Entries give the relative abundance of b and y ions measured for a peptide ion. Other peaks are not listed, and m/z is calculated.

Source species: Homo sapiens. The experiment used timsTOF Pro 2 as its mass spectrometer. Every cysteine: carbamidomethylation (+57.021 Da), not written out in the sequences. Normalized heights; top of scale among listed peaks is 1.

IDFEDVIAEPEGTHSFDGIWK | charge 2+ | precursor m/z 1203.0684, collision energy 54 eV
(333.192 0.44) y2
(376.187 0.72) b3
(503.298 0.29) y4
(505.229 0.32) b4
(618.325 0.29) y5
(620.256 1.00) b5
(719.325 0.99) b6
(765.393 0.28) y6
(832.409 0.86) b7
(852.425 0.67) y7
(903.446 0.69) b8
(989.484 0.23) y8
(1032.488 0.43) b9
(1090.532 0.29) y9
(1129.541 0.15) b10
(1147.553 0.16) y10
(1258.584 0.13) b11
(1276.596 0.21) y11
(1373.648 0.66) y12
(1502.691 0.14) y13
(1553.712 0.15) b14
(1573.728 0.24) y14
(1640.744 0.07) b15
(1686.812 0.19) y15

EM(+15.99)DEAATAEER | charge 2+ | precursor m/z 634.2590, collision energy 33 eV
(392.112 0.58) b3
(433.204 0.64) y3
(504.241 0.40) y4
(521.155 0.43) b4
(592.192 0.27) b5
(605.289 0.50) y5
(676.326 0.77) y6
(747.363 1.00) y7
(876.406 0.75) y8
(991.433 0.56) y9

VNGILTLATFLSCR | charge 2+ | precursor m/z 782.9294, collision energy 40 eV
(384.224 0.55) b4
(535.266 0.60) y4
(783.382 0.92) y6
(854.419 1.00) y7
(967.503 0.70) y8
(1068.551 0.27) y9
(1294.719 0.28) y11
(1465.783 0.59) y13

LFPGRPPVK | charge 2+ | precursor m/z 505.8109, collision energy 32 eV
(440.287 0.38) y4
(571.335 0.34) b5
(596.388 0.24) y5
(653.409 0.30) y6
(750.462 1.00) y7
(897.531 0.23) y8

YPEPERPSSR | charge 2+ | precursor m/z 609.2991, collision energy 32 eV
(390.166 1.00) b3
(446.236 0.96) y4
(602.337 0.62) y5
(731.379 0.58) y6
(772.362 0.39) b6
(1043.479 0.67) b9
(1054.528 0.96) y9

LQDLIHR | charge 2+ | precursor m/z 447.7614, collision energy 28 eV
(312.178 0.16) y2
(357.177 0.13) b3
(425.262 0.24) y3
(538.346 0.18) y4
(653.373 1.00) y5
(781.432 0.45) y6

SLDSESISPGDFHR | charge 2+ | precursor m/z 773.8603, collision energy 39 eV
(316.150 0.31) b3
(459.246 0.78) y3
(532.225 0.05) b5
(619.257 0.55) b6
(631.295 0.35) y5
(728.347 1.00) y6
(815.379 0.72) y7
(819.373 0.05) b8
(928.464 0.54) y8
(1015.496 0.48) y9
(1144.538 0.42) y10
(1231.570 0.47) y11
(1346.597 0.23) y12

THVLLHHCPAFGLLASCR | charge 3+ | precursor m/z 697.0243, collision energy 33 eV
(239.114 0.41) b2
(303.655 0.74) y5(2+)
(338.182 0.34) b3
(419.738 0.41) b7(2+)
(422.182 0.92) y3
(451.266 0.60) b4
(493.219 0.28) y4
(499.753 0.56) b8(2+)
(546.287 0.40) y10(2+)
(564.350 0.52) b5
(583.798 0.54) b10(2+)
(606.303 0.49) y5
(657.332 0.44) b11(2+)
(685.843 0.51) b12(2+)
(694.832 0.68) y12(2+)
(701.409 0.12) b6
(719.387 0.31) y6
(742.385 0.32) b13(2+)
(763.361 0.50) y13(2+)
(776.408 0.47) y7
(834.446 0.43) b15(2+)
(838.468 0.35) b7
(876.445 0.20) y15(2+)
(923.477 0.22) y8
(925.979 1.00) y16(2+)
(994.509 0.34) y17(2+)
(994.514 0.23) y9
(998.499 0.34) b8
(1091.567 0.35) y10
(1251.597 0.40) y11
(1483.763 0.28) b13

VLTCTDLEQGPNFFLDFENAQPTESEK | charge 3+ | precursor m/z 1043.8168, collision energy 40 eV
(314.207 0.18) b3
(363.187 0.43) y3
(409.698 0.24) y7(2+)
(474.238 0.09) b4
(492.230 0.37) y4
(502.238 0.22) y9(2+)
(566.759 0.16) y10(2+)
(575.286 0.17) b5
(593.278 0.10) y5
(640.294 0.30) y11(2+)
(690.313 0.28) b6
(690.330 1.00) y6
(697.807 0.20) y12(2+)
(754.349 0.32) y13(2+)
(803.397 0.29) b7
(818.389 0.48) y7
(827.883 0.29) y14(2+)
(889.426 0.36) y8
(901.418 0.17) y15(2+)
(932.439 0.26) b8
(1003.469 0.34) y9
(1006.965 0.12) y17(2+)
(1035.476 0.19) y18(2+)
(1060.498 0.09) b9
(1099.505 0.12) y19(2+)
(1117.519 0.25) b10
(1132.512 0.12) y10
(1164.027 0.17) y20(2+)
(1220.569 0.14) y21(2+)
(1278.082 0.14) y22(2+)
(1279.580 0.18) y11
(1328.606 0.14) y23(2+)
(1328.615 0.15) b12
(1394.607 0.23) y12
(1459.145 0.21) y25(2+)
(1475.683 0.06) b13
(1507.691 0.17) y13
(1622.752 0.14) b14
(1654.760 0.01) y14

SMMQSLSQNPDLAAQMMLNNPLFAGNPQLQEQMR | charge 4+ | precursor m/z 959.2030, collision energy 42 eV
(515.261 0.96) y8(2+)
(563.261 0.37) y4
(565.211 0.45) b5
(600.793 0.60) y10(2+)
(636.312 0.42) y11(2+)
(678.295 1.00) b6
(691.319 0.58) y5
(893.386 0.37) b8
(928.957 0.53) y16(2+)
(985.499 0.33) y17(2+)
(1007.428 0.18) b9
(1029.515 0.36) y8
(1180.569 0.33) y20(2+)
(1200.579 0.38) y10
(1271.616 0.28) y11

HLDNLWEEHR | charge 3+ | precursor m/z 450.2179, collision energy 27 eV
(251.150 0.72) b2
(312.178 0.19) y2
(366.177 0.17) b3
(441.220 0.64) y3
(480.220 0.53) b4
(570.263 1.00) y4
(593.304 0.34) b5
(756.342 0.88) y5
(779.383 0.22) b6